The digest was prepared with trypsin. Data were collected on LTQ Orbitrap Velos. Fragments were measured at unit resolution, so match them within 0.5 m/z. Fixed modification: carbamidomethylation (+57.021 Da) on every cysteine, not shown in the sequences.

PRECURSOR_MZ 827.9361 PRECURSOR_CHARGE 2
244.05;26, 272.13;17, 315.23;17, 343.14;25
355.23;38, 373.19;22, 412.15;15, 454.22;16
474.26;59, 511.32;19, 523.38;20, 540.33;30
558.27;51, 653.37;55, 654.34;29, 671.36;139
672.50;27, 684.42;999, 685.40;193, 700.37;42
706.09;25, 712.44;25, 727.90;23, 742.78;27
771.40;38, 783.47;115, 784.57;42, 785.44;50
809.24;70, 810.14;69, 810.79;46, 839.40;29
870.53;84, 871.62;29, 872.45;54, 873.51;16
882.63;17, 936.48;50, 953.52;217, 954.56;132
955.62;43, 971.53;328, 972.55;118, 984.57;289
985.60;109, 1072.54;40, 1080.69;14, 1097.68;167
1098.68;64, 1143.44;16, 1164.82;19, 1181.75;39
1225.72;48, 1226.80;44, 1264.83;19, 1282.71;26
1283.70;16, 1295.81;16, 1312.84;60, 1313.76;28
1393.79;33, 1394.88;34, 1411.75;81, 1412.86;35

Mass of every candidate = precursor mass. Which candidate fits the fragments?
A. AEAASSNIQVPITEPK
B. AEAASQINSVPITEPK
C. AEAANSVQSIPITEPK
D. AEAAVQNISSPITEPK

B: AEAASQINSVPITEPK. Match counts for b and y ions: 15 for A, 21 for B, 13 for C and 13 for D.

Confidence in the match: 0.99
Matched peaks: 684.42 is y6 | 971.53 is b10 | 984.57 is y9 | 953.52 is b10-H2O | 685.40 is y6 isotope | 1097.68 is y10 | 671.36 is b7 | 954.56 is b10-H2O isotope | 972.55 is b10 isotope | 783.47 is y7 | 985.60 is y9 isotope | 870.53 is y8 | 1411.75 is b14 | 1098.68 is y10 isotope | 1312.84 is y12 | 474.26 is y4 | 653.37 is b7-H2O | 872.45 is b9 | 558.27 is b6 | 785.44 is b8 | 1225.72 is y11 | 1226.80 is y11 isotope | 784.57 is y7 isotope | 1181.75 is b12 | 355.23 is y3-H2O | 1412.86 is b14 isotope | 1393.79 is b14-H2O | 540.33 is b6-H2O | 871.62 is y8 isotope | 1313.76 is y12 isotope | 672.50 is b7 isotope | 1282.71 is b13 | 343.14 is b4 | 727.90 is y14 2+ | 373.19 is y3 | 272.13 is b3 | 873.51 is b9 isotope | 1283.70 is b13 isotope